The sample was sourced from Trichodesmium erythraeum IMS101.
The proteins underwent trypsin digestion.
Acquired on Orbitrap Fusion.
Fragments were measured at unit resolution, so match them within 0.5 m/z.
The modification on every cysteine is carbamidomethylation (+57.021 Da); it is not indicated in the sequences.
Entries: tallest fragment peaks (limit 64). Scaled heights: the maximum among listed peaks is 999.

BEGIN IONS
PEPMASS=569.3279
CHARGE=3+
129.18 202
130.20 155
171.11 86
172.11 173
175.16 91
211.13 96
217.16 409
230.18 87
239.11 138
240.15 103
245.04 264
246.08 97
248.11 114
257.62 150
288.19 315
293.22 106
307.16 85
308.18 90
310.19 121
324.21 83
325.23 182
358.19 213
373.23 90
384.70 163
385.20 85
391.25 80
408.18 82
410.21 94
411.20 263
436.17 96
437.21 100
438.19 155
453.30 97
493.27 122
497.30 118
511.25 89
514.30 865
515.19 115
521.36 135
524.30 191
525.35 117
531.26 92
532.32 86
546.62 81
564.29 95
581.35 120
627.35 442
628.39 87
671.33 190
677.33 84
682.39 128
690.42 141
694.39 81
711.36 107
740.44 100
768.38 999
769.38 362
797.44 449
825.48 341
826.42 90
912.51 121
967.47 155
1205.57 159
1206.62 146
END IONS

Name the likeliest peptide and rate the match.
- MLQKPLNIPFLYTK (confident, 99%)

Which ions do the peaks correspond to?
a2+ at 217.16, b2+ at 245.04, y2+ at 248.11, b3+ at 373.23, y6++ at 384.70, y3+ at 411.20, y4+ at 524.30, y5+ at 671.33, b6-NH3+ at 694.39, b6+ at 711.36, y6+ at 768.38, y6+ M+1 at 769.38, b7+ at 825.48, b7+ M+1 at 826.42, y10+ at 1205.57, y10+ M+1 at 1206.62

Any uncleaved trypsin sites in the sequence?
None were missed.

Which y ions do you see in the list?
y2, y3, y4, y5, y6 and y10.

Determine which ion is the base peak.
The identity of the m/z 768.38 peak is y6+: the last 6 residues (PFLYTK), charge 1+.

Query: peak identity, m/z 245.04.
m/z 245.04 is due to b2+, that is, the first 2 residues (ML), charge 1+.